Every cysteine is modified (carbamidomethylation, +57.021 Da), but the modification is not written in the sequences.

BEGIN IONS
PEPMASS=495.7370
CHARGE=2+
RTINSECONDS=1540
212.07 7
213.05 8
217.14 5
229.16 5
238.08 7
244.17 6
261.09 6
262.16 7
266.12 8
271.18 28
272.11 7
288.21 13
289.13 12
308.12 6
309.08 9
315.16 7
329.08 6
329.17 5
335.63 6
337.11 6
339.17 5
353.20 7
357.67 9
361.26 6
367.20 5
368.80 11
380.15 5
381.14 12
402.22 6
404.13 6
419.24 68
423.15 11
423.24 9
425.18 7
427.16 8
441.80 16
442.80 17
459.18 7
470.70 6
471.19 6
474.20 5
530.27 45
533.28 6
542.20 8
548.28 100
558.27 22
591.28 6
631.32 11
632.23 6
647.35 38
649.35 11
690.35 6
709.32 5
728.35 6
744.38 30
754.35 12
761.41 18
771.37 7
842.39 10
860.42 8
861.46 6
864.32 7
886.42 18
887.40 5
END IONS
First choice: DNNVEMIR
Est. probability: 99%
Formula: C39H67N13O15S | Theoretical neutral mass: 989.4600 Da | Precursor error: -0.6 ppm | Matched intensity: 48% | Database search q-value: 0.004 | Order taken from the database: D1-N2, I7-R8
Identified fragments: b2-H2O+ (212.07); b2-NH3+ (213.05); int EM (261.09); y2-NH3+ (271.18); y2+ (288.21); y3-NH3+ (402.22); y3+ (419.24); b4-H2O+ (425.18); int NVEM (474.20); y4-H2O+ (530.27); y4+ (548.28); y5+ (647.35); y6-NH3+ (744.38); y6+ (761.41)

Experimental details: The proteins were cleaved with trypsin. The experiment used timsTOF Pro as its mass spectrometer.